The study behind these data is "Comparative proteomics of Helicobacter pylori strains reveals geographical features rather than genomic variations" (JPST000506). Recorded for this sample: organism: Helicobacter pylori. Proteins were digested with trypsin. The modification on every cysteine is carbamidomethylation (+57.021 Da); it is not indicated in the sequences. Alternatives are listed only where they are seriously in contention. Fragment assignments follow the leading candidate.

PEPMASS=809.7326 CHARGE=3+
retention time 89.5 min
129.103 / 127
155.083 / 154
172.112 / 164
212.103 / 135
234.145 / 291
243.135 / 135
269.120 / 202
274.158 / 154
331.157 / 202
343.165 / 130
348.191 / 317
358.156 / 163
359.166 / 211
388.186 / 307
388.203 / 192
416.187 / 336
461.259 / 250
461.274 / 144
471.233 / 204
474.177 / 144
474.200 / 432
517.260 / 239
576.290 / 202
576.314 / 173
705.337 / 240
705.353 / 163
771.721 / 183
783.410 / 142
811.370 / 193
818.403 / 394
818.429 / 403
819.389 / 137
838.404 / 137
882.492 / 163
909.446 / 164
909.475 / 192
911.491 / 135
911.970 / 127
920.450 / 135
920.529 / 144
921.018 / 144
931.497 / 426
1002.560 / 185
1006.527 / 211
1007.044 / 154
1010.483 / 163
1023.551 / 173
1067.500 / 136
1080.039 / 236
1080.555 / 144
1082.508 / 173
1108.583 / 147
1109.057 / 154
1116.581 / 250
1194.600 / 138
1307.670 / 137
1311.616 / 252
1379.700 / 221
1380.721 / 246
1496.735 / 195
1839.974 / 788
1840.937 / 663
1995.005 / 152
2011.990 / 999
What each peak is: y1-H2O+ at 129.103 | b3+ at 212.103 | y2+ at 234.145 | internal-IE at 243.135 | b4+ at 269.120 | y3-NH3+ at 331.157 | y3+ at 348.191 | b5+ at 416.187 | y4+ at 461.274 | internal-PGFGD at 474.200 | y5+ at 576.290 | y6+ at 705.337 | y21+++ at 771.721 | y7+ at 818.429 | y16-H2O++ at 911.491 | y16-NH3++ at 911.970 | y8+ at 931.497 | y9+ at 1002.560 | y18++ at 1006.527 | y19++ at 1080.039 | y20++ at 1108.583 | y10+ at 1116.581 | b13+ at 1311.616 | b15+ at 1496.735 | y16+ at 1839.974 | y18-NH3+ at 1995.005 | y18+ at 2011.990
Putative peptide: GGPGFGDPIERDLNAILEDLNSK
Certainty: 99%
Elemental formula: C105H167N29O37
Intensity explained: 51%
Bond coverage: 14 of 22
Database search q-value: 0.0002
Precursor neutral mass: 2426.176 Da
Residues whose order the peaks leave open: G6-D7, P8-L13, S22-K23